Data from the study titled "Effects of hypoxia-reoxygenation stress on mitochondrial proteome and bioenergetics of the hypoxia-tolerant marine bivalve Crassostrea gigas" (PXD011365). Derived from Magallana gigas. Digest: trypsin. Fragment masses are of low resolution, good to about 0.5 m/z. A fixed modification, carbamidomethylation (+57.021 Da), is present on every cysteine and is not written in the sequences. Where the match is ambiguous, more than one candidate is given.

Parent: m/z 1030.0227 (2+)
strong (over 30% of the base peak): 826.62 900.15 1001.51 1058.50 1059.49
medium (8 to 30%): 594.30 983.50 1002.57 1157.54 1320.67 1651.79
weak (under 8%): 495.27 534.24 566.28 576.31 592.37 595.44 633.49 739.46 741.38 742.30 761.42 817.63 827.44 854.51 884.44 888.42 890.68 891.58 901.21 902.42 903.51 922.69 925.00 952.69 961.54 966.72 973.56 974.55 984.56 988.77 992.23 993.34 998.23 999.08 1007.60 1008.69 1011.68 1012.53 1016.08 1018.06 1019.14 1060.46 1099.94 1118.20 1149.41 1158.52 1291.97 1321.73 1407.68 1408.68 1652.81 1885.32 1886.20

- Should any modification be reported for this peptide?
  Modifications to report: none.

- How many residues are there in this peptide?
  Length: 17 residues.

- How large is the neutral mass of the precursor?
  With 1.00728 as the proton mass, (m/z − 1.00728) × 2 = 2058.031 Da.

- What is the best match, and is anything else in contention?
  FIFPFSYVPAEQVMEVR, 0.99

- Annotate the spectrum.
  y4	534.24
y5	633.49
y6	761.42
y8	961.54
y9	1058.50
y10	1157.54
y11	1320.67
y12	1407.68
y14	1651.79
y14²⁺	826.62
y15²⁺	900.15
b6	739.46
b7	902.42
b8	1001.51
b7-H2O	884.44
b8-H2O	983.50
a8	973.56
b7+i	903.51
b8-H2O+i	984.56
b8+i	1002.57
y9+i	1059.49
y10+i	1158.52
y11+i	1321.73
y14+i	1652.81

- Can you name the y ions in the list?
  y4, y5, y6, y8, y9, y10, y11, y12, y14 and y15.